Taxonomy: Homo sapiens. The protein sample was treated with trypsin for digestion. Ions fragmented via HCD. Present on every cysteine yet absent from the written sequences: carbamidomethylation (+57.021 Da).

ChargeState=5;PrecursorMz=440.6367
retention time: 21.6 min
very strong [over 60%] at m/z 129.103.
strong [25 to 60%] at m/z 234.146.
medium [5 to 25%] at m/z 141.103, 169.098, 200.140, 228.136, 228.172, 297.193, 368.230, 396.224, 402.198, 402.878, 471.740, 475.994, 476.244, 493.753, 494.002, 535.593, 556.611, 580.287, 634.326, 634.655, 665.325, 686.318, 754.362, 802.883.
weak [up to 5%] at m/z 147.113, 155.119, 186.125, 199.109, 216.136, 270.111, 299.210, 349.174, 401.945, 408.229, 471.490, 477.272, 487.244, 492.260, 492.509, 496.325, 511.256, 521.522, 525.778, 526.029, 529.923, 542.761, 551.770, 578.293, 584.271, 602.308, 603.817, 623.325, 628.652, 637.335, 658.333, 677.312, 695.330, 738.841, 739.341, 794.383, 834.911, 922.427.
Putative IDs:
#1 VKAPAKPGDEGKVEQGMKDSK	secure, 99%
PTMs: none
Formula: C93H159N27O32S
Mass error: +4.8 ppm
Residues the ladder does not order: V1-K2, P4-A5, G8-E10, E14-Q15, G16-M17
Peak annotations:
y1 147.113
y2 234.146
y3 349.174
y4 477.272
y6 665.325
y8 922.427
y9(2+) 511.256
y11(2+) 603.817
y11(3+) 402.878
y14(2+) 754.362
y15(2+) 802.883
y15(3+) 535.593
y16(3+) 578.293
y18(3+) 634.326
b2 228.172
b3 299.210
b11(2+) 525.778
y1-18 129.103
y2-18 216.136
y15-17(2+) 794.383
b3-18(2+) 141.103
int. PGD 270.111
int. KAP 297.193
int. KAPA 368.230
int. PGDEGK 584.271
y18(3+) isotope 634.655